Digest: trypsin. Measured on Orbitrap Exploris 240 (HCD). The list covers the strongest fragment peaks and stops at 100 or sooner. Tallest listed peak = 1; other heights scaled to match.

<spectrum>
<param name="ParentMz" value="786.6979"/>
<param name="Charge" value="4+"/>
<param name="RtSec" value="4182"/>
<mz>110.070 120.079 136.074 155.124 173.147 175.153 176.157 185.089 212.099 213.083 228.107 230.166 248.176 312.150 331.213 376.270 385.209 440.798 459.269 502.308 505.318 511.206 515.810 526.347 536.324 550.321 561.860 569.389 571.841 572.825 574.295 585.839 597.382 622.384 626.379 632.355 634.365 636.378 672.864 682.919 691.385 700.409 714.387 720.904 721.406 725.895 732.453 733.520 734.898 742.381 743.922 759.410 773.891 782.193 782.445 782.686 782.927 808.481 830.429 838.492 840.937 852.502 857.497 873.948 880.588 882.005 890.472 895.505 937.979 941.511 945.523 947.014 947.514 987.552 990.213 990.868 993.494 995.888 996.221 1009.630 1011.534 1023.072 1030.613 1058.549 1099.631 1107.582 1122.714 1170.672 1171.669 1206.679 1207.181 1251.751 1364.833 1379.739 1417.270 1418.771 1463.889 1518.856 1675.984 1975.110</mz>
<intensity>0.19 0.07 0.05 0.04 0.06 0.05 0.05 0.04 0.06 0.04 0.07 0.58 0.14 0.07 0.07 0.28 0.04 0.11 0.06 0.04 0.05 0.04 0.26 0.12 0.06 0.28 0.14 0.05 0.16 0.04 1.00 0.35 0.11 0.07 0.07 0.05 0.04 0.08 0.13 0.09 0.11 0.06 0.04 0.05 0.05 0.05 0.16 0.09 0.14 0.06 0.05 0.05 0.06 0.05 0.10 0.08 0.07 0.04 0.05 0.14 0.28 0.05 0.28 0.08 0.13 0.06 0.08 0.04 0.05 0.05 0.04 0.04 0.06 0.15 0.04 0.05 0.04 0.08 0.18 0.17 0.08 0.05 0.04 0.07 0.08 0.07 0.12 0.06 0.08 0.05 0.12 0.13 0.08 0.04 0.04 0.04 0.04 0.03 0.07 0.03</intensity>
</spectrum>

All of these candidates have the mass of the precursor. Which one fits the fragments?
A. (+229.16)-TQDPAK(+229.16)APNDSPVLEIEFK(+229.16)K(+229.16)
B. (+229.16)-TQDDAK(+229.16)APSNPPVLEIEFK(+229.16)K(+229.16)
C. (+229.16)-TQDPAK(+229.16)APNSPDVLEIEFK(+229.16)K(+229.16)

Option C. Counting the matched b and y ions gives 31 for A, 21 for B and 34 for C.

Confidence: 99%
Peak labels: 376.270 -> y1; 733.520 -> y2; 880.588 -> y3; 440.798 -> y3++; 1009.630 -> y4; 505.318 -> y4++; 1122.714 -> y5; 561.860 -> y5++; 1251.751 -> y6; 626.379 -> y6++; 1364.833 -> y7; 682.919 -> y7++; 1463.889 -> y8; 732.453 -> y8++; 1675.984 -> y10; 838.492 -> y10++; 882.005 -> y11++; 987.552 -> y13++; 1023.072 -> y14++; 857.497 -> y17+++; 331.213 -> b1; 459.269 -> b2; 574.295 -> b3; 742.381 -> b5; 1099.631 -> b6; 550.321 -> b6++; 1170.672 -> b7; 585.839 -> b7++; 634.365 -> b8++; 691.385 -> b9++; 734.898 -> b10++; 840.937 -> b12++; 890.472 -> b13++; 947.014 -> b14++; 1011.534 -> b15++; 725.895 -> b10-H2O++; 714.387 -> a5; 782.193 -> prec-H2O++++; 782.445 -> prec-NH3++++; 185.089 -> int SP; 212.099 -> int PN; 213.083 -> int DP; 312.150 -> int PDV; 511.206 -> int PNSPD; 526.347 -> int PAK(+229.16); 597.382 -> int PAK(+229.16)A; 808.481 -> int PAK(+229.16)APN; 120.079 -> immonium F; 230.166 -> whole tag; 947.514 -> b14++ iso1; 1171.669 -> b7 iso1